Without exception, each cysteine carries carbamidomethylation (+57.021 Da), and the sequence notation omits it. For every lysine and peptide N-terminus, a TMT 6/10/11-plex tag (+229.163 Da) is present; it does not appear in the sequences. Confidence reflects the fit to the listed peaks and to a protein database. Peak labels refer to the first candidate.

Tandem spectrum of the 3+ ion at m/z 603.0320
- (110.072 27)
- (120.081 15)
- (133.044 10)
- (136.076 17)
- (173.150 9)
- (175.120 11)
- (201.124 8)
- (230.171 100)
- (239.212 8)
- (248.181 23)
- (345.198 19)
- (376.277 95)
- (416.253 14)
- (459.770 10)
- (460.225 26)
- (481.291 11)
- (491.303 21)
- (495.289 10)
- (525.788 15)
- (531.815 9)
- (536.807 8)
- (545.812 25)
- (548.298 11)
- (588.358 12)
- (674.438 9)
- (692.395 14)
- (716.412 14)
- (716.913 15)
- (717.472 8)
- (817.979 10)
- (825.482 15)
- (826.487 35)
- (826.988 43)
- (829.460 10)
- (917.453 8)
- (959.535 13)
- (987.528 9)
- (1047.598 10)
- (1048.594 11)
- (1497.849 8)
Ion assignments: y1 +K 376.277, y2 +D 491.303, y4 +IL 717.472, y8^2+ 674.438, b1 +D 345.198, b2 +N[Deamidated] 460.225, b4^2+ +KT 459.770, b5^2+ +A 495.289, b6^2+ +T 545.812, b9^2+ +ILD 716.412, b6-18^2+ 536.807, cleaved tag 230.171, b9^2+ 13C 716.913
Best hit: DN[Deamidated]KTATILDK (near certain, 99%)
Error: +1.9 ppm
Bond coverage: 7 of 9
Precursor neutral mass: 1806.074 Da
Order not fixed by the main ion series: K3-T4

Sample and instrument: The sample comes from Mus musculus. Experimental condition: strain: C57BL/6J; material: pancreatic islets.